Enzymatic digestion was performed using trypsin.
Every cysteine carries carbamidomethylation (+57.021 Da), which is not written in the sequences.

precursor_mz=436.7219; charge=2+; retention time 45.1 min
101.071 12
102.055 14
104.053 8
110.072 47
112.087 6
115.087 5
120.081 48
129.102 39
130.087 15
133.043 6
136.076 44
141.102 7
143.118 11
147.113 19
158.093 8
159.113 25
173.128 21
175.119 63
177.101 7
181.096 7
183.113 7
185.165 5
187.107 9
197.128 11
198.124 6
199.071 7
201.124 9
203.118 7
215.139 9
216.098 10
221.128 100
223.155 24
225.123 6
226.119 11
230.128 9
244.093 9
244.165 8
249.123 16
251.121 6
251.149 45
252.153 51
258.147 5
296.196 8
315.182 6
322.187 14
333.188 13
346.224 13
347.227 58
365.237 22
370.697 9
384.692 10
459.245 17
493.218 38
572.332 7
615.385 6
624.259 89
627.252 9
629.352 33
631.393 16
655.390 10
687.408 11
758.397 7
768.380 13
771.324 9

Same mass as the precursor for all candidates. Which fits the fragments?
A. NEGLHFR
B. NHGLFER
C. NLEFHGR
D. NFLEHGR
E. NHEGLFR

A
Per candidate, the matched b and y ions number 8 for A, 2 for B, 2 for C, 2 for D and 3 for E.

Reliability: high
Matched peaks: 175.119 (y1); 120.081 (immonium F); 110.072 (immonium H); 629.352 (y5); 459.245 (y3); 322.187 (y2); 102.055 (immonium E); 216.098 (a2); 244.093 (b2); 370.697 (y6-H2O²⁺); 158.093 (y1-NH3); 572.332 (y4); 758.397 (y6); 112.087 (immonium R-NH3); 315.182 (y5²⁺)